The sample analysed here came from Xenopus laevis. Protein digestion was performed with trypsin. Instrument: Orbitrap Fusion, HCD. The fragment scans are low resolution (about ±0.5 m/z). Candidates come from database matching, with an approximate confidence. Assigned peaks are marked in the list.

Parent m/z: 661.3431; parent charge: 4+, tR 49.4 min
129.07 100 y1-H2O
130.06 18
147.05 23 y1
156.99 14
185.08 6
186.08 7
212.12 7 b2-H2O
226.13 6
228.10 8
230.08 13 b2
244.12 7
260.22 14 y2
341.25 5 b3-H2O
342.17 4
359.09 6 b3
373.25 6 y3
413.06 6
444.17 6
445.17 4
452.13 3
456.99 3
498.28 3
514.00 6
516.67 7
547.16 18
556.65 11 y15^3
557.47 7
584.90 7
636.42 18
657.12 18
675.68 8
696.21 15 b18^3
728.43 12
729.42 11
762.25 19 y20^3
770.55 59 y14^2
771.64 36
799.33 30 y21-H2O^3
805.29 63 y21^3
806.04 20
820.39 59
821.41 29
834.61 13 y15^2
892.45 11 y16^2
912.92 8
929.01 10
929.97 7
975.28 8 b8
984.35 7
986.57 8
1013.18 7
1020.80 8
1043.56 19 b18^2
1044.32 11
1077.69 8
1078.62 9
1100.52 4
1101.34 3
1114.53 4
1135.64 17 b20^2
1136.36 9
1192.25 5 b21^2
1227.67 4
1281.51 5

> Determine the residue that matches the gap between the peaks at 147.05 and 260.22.
gap=113.17; residue=leucine or isoleucine (L/I); residue mass=113.08

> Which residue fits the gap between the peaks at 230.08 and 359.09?
The step is 129.01; glutamate (E) has residue mass 129.04 and matches it.

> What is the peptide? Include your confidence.
TKEEENEDKPIRSLDEGDIALLK (high)

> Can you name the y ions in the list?
y1, y2, y3, y14, y15, y16, y20 and y21.

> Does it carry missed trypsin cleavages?
2 in total, after K2 and R12.

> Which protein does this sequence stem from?
26S proteasome regulatory subunit 7 (psmc2.S, A0A1L8GTU4), residues 12 to 34.

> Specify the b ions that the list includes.
b2, b3, b8, b18, b20 and b21.